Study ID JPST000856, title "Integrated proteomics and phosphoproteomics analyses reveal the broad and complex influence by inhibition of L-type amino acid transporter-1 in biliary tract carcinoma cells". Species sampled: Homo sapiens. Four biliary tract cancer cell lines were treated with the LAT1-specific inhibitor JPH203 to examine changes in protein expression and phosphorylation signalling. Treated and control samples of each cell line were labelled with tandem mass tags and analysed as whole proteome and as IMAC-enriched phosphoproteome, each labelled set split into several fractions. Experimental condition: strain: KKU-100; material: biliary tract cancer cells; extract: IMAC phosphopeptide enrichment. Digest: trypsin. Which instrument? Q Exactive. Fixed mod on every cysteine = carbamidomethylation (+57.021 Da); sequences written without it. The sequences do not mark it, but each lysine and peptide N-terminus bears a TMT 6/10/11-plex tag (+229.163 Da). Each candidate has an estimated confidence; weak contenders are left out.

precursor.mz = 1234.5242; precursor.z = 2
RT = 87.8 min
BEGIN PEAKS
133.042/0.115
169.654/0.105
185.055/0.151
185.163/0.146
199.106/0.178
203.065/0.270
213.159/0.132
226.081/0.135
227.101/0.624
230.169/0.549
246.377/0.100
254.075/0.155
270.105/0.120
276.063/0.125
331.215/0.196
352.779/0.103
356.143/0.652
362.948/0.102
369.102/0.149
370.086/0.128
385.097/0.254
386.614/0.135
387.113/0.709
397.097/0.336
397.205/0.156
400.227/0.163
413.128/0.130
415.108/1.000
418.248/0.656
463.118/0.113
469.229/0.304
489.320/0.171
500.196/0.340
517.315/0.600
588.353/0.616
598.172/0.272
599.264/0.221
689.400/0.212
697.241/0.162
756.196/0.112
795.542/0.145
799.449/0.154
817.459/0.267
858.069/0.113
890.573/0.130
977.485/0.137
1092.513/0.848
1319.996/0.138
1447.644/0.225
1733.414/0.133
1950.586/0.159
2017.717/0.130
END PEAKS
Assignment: TSVATQCDPEEIIVLS[Phospho]DS[Phospho]D
Probability: 99%
PTMs: phosphorylation on S16 and phosphorylation on S18
Molecular formula: C93[13C]4H161N22[15N]O45P2S
Error: +0.9 ppm
Cleavages seen: 9 of 18
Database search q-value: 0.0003
Protein's organism: Homo sapiens
Observed mass: 2467.034 Da
Order not fixed by the main ion series: P9-E11, I12-D19
Fragment matches:
BEGIN PEAKS
133.042/0.115 "imm. C(cam)"
169.654/0.105 "?"
185.055/0.151 "?"
185.163/0.146 "?"
199.106/0.178 "?"
203.065/0.270 "y2-H3PO4"
213.159/0.132 "?"
226.081/0.135 "?"
227.101/0.624 "?"
230.169/0.549 "cleaved tag"
246.377/0.100 "?"
254.075/0.155 "?"
270.105/0.120 "?"
276.063/0.125 "?"
331.215/0.196 "b1"
352.779/0.103 "?"
356.143/0.652 "internal PEE"
362.948/0.102 "?"
369.102/0.149 "?"
370.086/0.128 "?"
385.097/0.254 "?"
386.614/0.135 "?"
387.113/0.709 "?"
397.097/0.336 "?"
397.205/0.156 "?"
400.227/0.163 "?"
413.128/0.130 "?"
415.108/1.000 "?"
418.248/0.656 "b2"
463.118/0.113 "?"
469.229/0.304 "internal PEEI"
489.320/0.171 "a3"
500.196/0.340 "?"
517.315/0.600 "b3"
588.353/0.616 "b4"
598.172/0.272 "y5-H3PO4"
599.264/0.221 "?"
689.400/0.212 "b5"
697.241/0.162 "y6-H3PO4"
756.196/0.112 "?"
795.542/0.145 "?"
799.449/0.154 "b6-H2O"
817.459/0.267 "b6"
858.069/0.113 "?"
890.573/0.130 "?"
977.485/0.137 "b7"
1092.513/0.848 "b8"
1319.996/0.138 "?"
1447.644/0.225 "b11"
1733.414/0.133 "?"
1950.586/0.159 "?"
2017.717/0.130 "?"
END PEAKS